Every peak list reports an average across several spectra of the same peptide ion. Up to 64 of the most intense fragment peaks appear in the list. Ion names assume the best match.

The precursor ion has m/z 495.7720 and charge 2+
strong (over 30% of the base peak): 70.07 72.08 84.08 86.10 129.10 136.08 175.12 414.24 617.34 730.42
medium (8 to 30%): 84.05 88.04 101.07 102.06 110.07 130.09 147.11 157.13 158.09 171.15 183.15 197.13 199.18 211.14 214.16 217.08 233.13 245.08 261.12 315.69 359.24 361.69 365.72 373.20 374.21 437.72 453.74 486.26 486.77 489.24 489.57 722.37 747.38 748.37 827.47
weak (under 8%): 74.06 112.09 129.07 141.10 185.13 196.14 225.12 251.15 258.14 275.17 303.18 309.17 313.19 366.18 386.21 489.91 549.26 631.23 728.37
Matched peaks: immonium P (70.07), immonium Q-NH3 (84.05), immonium K-NH3 (84.08), immonium L/I (86.10), immonium D (88.04), immonium Q (101.07), immonium R-NH3 (112.09), immonium Y (136.08), y1-NH3 (158.09), y1 (175.12), internal PL-CO (183.15), internal PL (211.14), a2 (233.13), b2 (261.12), y2 (303.18), b5++ (309.17), y6++ (365.72), y7++ (414.24), parent-H2O++ (486.77), y4 (489.24), y6 (730.42), y7 (827.47)
Call: YPLKDAQR
Assignment confidence: confident, 99%
Other candidates: -
Molecular formula: C44H71N13O13
Monoisotopic mass: 989.5294 Da
Share of listed intensity explained: 51%
Bonds covered: 6 of 7
Protein match: Quinone oxidoreductase 1 (qorA, P28304)
Taxon: Escherichia coli
Order not shown by the fragments: L3-K4

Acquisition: The sample under study is from Escherichia coli. Frag. method: HCD.